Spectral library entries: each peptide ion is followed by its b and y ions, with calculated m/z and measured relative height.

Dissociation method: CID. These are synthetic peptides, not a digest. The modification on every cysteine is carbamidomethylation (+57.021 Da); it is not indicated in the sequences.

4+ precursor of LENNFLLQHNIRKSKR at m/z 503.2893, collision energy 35
152.11/3 = y2²⁺, 173.45/1 = y4³⁺, 175.12/5 = y1, 225.49/1 = y5³⁺, 243.13/47 = b2, 301.19/1 = y7³⁺, 303.21/1 = y2, 337.72/1 = y5²⁺
346.88/5 = y8³⁺, 357.18/3 = b3, 389.57/2 = y9³⁺, 390.25/2 = y3, 394.27/3 = y6²⁺, 427.26/33 = y10³⁺, 451.29/10 = y7²⁺, 464.96/69 = y11³⁺
471.22/10 = b4, 498.27/1 = b12³⁺, 513.98/7 = y12³⁺, 518.34/2 = y4, 519.82/44 = y8²⁺, 540.97/3 = b13³⁺, 555.29/4 = b9²⁺, 583.85/100 = y9²⁺
618.29/14 = b5, 640.39/85 = y10²⁺, 668.85/1 = b11²⁺, 674.44/1 = y5, 696.93/45 = y11²⁺, 731.37/8 = b6, 746.90/1 = b12²⁺, 770.47/30 = y12²⁺
810.95/1 = b13²⁺, 827.49/5 = y13²⁺, 844.46/1 = b7, 854.47/1 = b14²⁺, 972.51/1 = b8

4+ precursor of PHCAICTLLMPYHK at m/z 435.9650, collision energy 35
147.11/5 = y1, 182.10/1 = y4³⁺, 198.08/1 = b3²⁺, 224.12/1 = y3²⁺, 233.60/6 = b4²⁺, 235.12/6 = b2, 272.65/10 = y4²⁺, 284.17/5 = y2
290.14/11 = b5²⁺, 301.17/1 = y7³⁺, 338.17/5 = y5²⁺, 370.15/16 = b6²⁺, 388.20/27 = y9³⁺, 394.71/11 = y6²⁺, 395.15/11 = b3, 420.68/15 = b7²⁺
447.24/1 = y3, 449.57/1 = y11³⁺, 451.25/6 = y7²⁺, 466.19/34 = b4, 477.22/13 = b8²⁺, 501.78/52 = y8²⁺, 502.91/8 = y12³⁺, 532.25/1 = b13³⁺
533.76/22 = b9²⁺, 544.29/61 = y4, 548.60/6 = y13³⁺, 579.27/12 = b5, 581.79/100 = y9²⁺, 599.28/2 = b10²⁺, 638.33/8 = y10²⁺, 675.33/8 = y5
739.30/2 = b6, 788.41/7 = y6, 840.35/1 = b7, 953.43/3 = b8, 1066.52/1 = b9

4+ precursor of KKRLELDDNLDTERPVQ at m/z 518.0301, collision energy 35
147.08/2 = y1, 207.15/1 = b3²⁺, 219.15/1 = b5³⁺, 246.14/1 = y2, 250.15/1 = y4²⁺, 256.84/1 = b6³⁺, 257.20/1 = b2, 295.18/1 = b7³⁺
314.67/1 = y5²⁺, 328.22/1 = b5²⁺, 343.20/5 = y3, 365.20/8 = y6²⁺, 371.54/3 = b9³⁺, 409.23/19 = b10³⁺, 422.71/8 = y7²⁺, 442.27/5 = b7²⁺
447.58/55 = b11³⁺, 479.25/1 = y8²⁺, 481.26/33 = b12³⁺, 499.30/15 = y4, 499.79/15 = b8²⁺, 524.27/4 = b13³⁺, 526.38/2 = b4, 556.81/58 = b9²⁺
576.31/25 = b14³⁺, 593.79/1 = y10²⁺, 604.97/4 = y15³⁺, 613.35/33 = b10²⁺, 628.34/8 = y5, 641.68/100 = b16³⁺, 647.67/8 = y16³⁺, 651.30/2 = y11²⁺
670.86/24 = b11²⁺, 721.39/1 = b12²⁺, 729.39/10 = y6, 768.51/1 = b6, 785.91/1 = b13²⁺, 844.42/5 = y7, 883.54/1 = b7, 912.48/1 = b15²⁺

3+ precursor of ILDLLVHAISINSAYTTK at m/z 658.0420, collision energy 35
227.18/7 = b2, 248.16/1 = y2, 292.16/1 = y5²⁺, 335.67/1 = y6²⁺, 342.20/5 = b3, 349.21/6 = y3, 392.70/2 = y7²⁺, 402.75/2 = b7²⁺
438.27/9 = b8²⁺, 449.24/3 = y8²⁺, 455.29/4 = b4, 492.75/8 = y9²⁺, 512.27/11 = y4, 538.33/6 = b10²⁺, 549.30/2 = y10²⁺, 568.37/5 = b5
583.31/11 = y5, 653.34/1 = y12²⁺, 667.44/2 = b6, 670.34/18 = y6, 695.41/7 = b13²⁺, 702.88/14 = y13²⁺, 759.42/10 = y14²⁺, 784.38/40 = y7
804.50/4 = b7, 812.46/8 = b15²⁺, 815.96/8 = y15²⁺, 862.98/2 = b16²⁺, 873.48/100 = y16²⁺, 875.53/17 = b8, 897.47/6 = y8, 913.51/3 = b17²⁺
930.02/12 = y17²⁺, 984.50/31 = y9, 988.62/15 = b9, 1075.65/9 = b10, 1097.58/2 = y10, 1168.62/1 = y11, 1188.74/2 = b11, 1302.78/1 = b12
1305.68/1 = y12, 1389.81/1 = b13, 1404.75/1 = y13, 1460.85/1 = b14

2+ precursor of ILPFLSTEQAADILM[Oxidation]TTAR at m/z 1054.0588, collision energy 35
347.20/1 = y3, 448.25/8 = y4, 471.30/2 = b4, 504.26/1 = y9²⁺, 584.38/6 = b5, 595.29/12 = y5, 603.81/1 = y11²⁺, 668.33/2 = y12²⁺
671.41/5 = b6, 708.37/23 = y6, 762.37/1 = y14²⁺, 772.46/2 = b7, 821.45/8 = y7, 901.50/7 = b8, 936.48/25 = y8, 940.97/100 = y17²⁺
1007.52/26 = y9, 1029.56/9 = b9, 1078.56/19 = y10, 1100.60/13 = b10, 1171.64/13 = b11, 1206.61/14 = y11, 1286.66/8 = b12, 1335.66/8 = y12
1399.75/13 = b13, 1436.70/6 = y13, 1512.83/10 = b14, 1523.74/13 = y14, 1636.82/2 = y15, 1659.87/6 = b15, 1760.91/1 = b16, 1783.89/1 = y16
1861.96/2 = b17, 1880.94/1 = y17, 1933.00/1 = b18

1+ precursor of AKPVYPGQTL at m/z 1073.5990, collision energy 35
361.21/1 = y3, 396.26/1 = b4, 418.23/1 = y4, 515.28/100 = y5, 559.32/13 = b5, 656.38/3 = b6, 678.35/75 = y6, 713.40/4 = b7
777.41/1 = y7, 841.46/23 = b8, 874.47/99 = y8, 942.50/26 = b9, 1002.56/2 = y9

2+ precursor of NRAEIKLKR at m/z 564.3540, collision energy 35
175.12/70 = y1, 236.12/6 = b4²⁺, 271.15/20 = b2, 303.21/22 = y2, 329.24/3 = y5²⁺, 342.19/5 = b3, 413.25/11 = b7²⁺, 416.30/24 = y3
429.28/96 = y7²⁺, 471.23/38 = b4, 477.30/28 = b8²⁺, 507.33/50 = y8²⁺, 544.39/71 = y4, 584.32/24 = b5, 657.48/36 = y5, 712.41/18 = b6
786.52/15 = y6, 825.49/11 = b7, 857.56/36 = y7, 953.59/100 = b8

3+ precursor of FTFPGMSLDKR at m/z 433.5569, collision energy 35
152.11/3 = y2²⁺, 175.12/3 = y1, 209.62/1 = y3²⁺, 249.12/34 = b2, 266.17/1 = y4²⁺, 303.21/16 = y2, 309.68/2 = y5²⁺, 375.20/1 = y6²⁺
396.19/2 = b3, 403.71/7 = y7²⁺, 418.24/5 = y3, 452.24/100 = y8²⁺, 493.24/1 = b4, 531.32/2 = y4, 550.27/2 = b5, 562.78/1 = b10²⁺
576.30/44 = y10²⁺, 618.36/2 = y5, 681.31/1 = b6, 749.40/3 = y6, 768.34/1 = b7, 806.42/1 = y7, 881.42/1 = b8, 903.47/1 = y8
996.45/1 = b9

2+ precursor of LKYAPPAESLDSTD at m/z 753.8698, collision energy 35
235.09/3 = y2, 242.19/4 = b2, 322.12/3 = y3, 371.22/9 = b7²⁺, 405.25/4 = b3, 437.15/5 = y4, 476.29/39 = b4, 479.26/3 = b9²⁺
550.24/6 = y5, 573.34/7 = b5, 593.31/5 = b11²⁺, 637.27/32 = y6, 670.39/16 = b6, 687.35/100 = b13²⁺, 697.33/19 = y13²⁺, 741.43/7 = b7
766.31/11 = y7, 837.35/3 = y8, 870.47/21 = b8, 934.40/12 = y9, 957.50/10 = b9, 1031.45/93 = y10, 1070.59/10 = b10, 1102.49/14 = y11
1185.61/14 = b11, 1265.55/11 = y12, 1272.65/5 = b12

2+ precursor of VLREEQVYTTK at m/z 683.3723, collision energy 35
213.16/1 = b2, 248.16/20 = y2, 306.17/1 = y5²⁺, 314.18/1 = b5²⁺, 349.21/29 = y3, 369.26/13 = b3, 370.20/3 = y6²⁺, 378.21/2 = b6²⁺
427.74/6 = b7²⁺, 498.30/7 = b4, 499.25/1 = y8²⁺, 509.27/4 = b8²⁺, 512.27/46 = y4, 559.80/10 = b9²⁺, 577.30/7 = y9²⁺, 610.32/3 = b10²⁺
611.34/14 = y5, 627.35/28 = b5, 633.84/5 = y10²⁺, 739.40/16 = y6, 755.40/35 = b6, 854.47/89 = b7, 868.44/8 = y7, 997.48/13 = y8
1017.54/100 = b8, 1118.58/61 = b9, 1153.58/3 = y9, 1219.63/40 = b10

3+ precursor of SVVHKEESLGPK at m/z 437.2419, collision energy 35
147.11/1 = y1, 187.11/23 = b2, 207.64/1 = y4²⁺, 212.12/1 = b4²⁺, 244.17/1 = y2, 251.16/1 = y5²⁺, 276.17/1 = b5²⁺, 286.18/2 = b3
301.19/5 = y3, 315.68/1 = y6²⁺, 340.69/2 = b6²⁺, 380.20/1 = y7²⁺, 405.21/3 = b7²⁺, 414.27/2 = y4, 423.24/4 = b4, 444.25/7 = y8²⁺
448.73/1 = b8²⁺, 501.30/6 = y5, 505.27/2 = b9²⁺, 512.77/76 = y9²⁺, 533.78/2 = b10²⁺, 551.33/2 = b5, 562.31/100 = y10²⁺, 582.31/2 = b11²⁺
611.84/3 = y11²⁺, 630.35/5 = y6, 680.37/1 = b6, 759.39/7 = y7, 809.42/1 = b7, 887.48/12 = y8, 896.45/1 = b8, 1009.53/1 = b9
1024.54/1 = y9, 1066.55/1 = b10